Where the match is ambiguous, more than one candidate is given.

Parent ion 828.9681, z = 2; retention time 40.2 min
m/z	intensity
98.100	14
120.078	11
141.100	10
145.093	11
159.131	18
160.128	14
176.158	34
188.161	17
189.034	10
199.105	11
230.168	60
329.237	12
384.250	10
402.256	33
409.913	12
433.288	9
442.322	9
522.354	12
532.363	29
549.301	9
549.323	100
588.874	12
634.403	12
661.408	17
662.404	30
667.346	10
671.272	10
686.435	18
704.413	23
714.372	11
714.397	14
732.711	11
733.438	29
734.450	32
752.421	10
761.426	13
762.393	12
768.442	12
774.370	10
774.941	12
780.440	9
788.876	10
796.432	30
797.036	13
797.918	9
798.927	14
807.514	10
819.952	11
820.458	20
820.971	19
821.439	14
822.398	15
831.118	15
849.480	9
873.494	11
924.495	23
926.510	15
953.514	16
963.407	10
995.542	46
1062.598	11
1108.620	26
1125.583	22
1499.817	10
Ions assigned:
intact tag	230.168
b2-H2O	384.250
b2	402.256
y3	532.363
b3	549.323
b4	662.404
y5	704.413
b5	733.438
parent-H2O++	819.952
parent-NH3++	820.458
y6-H2O	849.480
y7	924.495
b7	953.514
y8	995.542
y9	1108.620
b9	1125.583
Best hit: (+229.16)-TAFIAGYGDVGK(+229.16) (near certain)
PTMs: a TMT 6/10/11-plex tag on the N-terminus and a TMT 6/10/11-plex tag on K12
Order taken from the database: T1-A2, G6-Y7, G8-D9, V10-K12

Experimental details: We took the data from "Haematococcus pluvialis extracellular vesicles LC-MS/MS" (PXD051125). Conditions of this sample: organism: Haematococcus pluvialis; material: extracellular vesicles from culture medium; treatment: high light (350 µmol/m2/s) and sodium acetate (45 mM) stress; extract: exosome protein extraction kit, tryptic peptides; method: TMT labelling, HPLC fractionation, LC-MS/MS. enzyme=trypsin.